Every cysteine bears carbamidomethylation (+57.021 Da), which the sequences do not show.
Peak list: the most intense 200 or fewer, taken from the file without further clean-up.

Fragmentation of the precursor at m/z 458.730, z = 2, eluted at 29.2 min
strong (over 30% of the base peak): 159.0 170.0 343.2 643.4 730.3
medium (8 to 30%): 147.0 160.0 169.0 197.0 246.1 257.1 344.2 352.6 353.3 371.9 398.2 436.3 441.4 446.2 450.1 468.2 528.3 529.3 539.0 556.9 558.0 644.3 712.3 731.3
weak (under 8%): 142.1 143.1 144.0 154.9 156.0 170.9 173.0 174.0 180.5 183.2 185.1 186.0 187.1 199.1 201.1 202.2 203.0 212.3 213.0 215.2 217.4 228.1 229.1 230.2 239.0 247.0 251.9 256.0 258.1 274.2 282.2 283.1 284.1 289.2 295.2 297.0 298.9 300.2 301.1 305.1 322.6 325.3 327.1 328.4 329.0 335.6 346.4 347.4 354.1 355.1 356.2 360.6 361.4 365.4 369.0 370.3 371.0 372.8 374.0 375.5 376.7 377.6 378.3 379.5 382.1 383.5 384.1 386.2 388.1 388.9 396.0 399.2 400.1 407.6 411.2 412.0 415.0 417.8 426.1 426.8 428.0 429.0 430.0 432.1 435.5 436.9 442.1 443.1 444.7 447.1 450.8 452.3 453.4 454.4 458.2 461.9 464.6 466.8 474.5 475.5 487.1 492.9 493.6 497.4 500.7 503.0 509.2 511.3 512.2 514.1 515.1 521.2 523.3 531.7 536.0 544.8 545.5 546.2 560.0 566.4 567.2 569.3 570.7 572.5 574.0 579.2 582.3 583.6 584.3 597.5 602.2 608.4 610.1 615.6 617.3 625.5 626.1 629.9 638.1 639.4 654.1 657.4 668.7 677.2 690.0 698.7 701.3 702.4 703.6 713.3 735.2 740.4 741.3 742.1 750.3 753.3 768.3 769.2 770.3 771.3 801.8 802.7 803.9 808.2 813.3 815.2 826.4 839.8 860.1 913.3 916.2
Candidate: WSDGQPVK - 99%
Mods: none
Explained intensity: 31%
Bonds covered: 6 of 7
Organism: Filifactor alocis
Precursor neutral mass: 915.445 Da
Labelled peaks: 147.0 is y1, 229.1 is y2-NH3, 246.1 is y2 or a2, 257.1 is b2-NH3, 274.2 is b2, 343.2 is y3, 446.2 is b4, 447.1 is b4 iso1, 528.3 is y5, 529.3 is y5 iso1, 643.4 is y6, 644.3 is y6 iso1, 712.3 is y7-H2O, 730.3 is y7, 731.3 is y7 iso1, 753.3 is b7-NH3, 770.3 is b7, 771.3 is b7 iso1

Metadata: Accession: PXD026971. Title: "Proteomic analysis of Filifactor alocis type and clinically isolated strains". The origin of the sample is Filifactor alocis. Plate-grown cells (FAA, anaerobic, 3 days) suspended in PBS, digested with PreOmics iST kit; nano-LC C18 (EASY-Spray) 110 min gradient, Orbitrap Fusion DDA, HCD ion trap MS/MS; pooled reference sample for Progenesis label-free quantification. Sample details: material: cells; medium: fastidious anaerobe agar; time: 3 days; extract: tryptic digest (PreOmics iST). The peptides result from digestion with trypsin. Recorded with HCD fragmentation (instrument: Orbitrap Fusion). MS2 resolution: low (0.5 m/z tolerance).